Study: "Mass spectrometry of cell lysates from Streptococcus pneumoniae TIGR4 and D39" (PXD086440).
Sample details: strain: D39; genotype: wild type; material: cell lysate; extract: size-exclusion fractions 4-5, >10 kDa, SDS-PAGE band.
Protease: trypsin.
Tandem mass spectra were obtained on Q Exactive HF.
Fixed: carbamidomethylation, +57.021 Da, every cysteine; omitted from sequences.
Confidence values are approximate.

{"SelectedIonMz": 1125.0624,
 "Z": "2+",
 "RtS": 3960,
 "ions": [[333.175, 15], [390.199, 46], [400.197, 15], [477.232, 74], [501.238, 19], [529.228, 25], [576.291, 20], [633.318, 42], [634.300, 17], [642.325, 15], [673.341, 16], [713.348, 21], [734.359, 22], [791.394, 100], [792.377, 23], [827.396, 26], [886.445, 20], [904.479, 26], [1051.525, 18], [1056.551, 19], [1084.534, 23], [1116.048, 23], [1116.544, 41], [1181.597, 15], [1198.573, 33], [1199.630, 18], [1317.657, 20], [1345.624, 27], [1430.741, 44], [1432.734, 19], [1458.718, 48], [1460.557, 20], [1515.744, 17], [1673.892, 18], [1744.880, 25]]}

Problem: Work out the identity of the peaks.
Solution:
- 333.175: y3
- 390.199: y4
- 477.232: y5
- 576.291: y6
- 633.318: y7
- 734.359: y8
- 791.394: y9
- 904.479: y10
- 1051.525: y11
- 400.197: b3
- 529.228: b4
- 642.325: b5
- 713.348: b6
- 827.396: b7
- 1084.534: b10
- 1198.573: b11
- 1345.624: b12
- 673.341: b12++
- 1458.718: b13
- 1515.744: b14
- 886.445: y10-H2O
- 1317.657: y14-H2O
- 501.238: a4
- 1116.048: prec-H2O++
- 1116.544: prec-NH3++

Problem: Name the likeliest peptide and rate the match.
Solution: RNEELANSGINFIGTGVSGGEK
ID confidence: almost certain
Not ruled out: nothing close

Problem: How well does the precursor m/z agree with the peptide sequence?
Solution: Expected m/z 1125.0615; deviation +0.8 ppm.

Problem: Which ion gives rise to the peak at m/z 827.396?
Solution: The peak at m/z 827.396 is b7: the first 7 residues (RNEELAN), charge 1+.

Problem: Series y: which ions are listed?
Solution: y3, y4, y5, y6, y7, y8, y9, y10 and y11.

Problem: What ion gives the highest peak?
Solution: The peak at m/z 791.394 comes from y9, that is, the last 9 residues (GTGVSGGEK), charge 1+.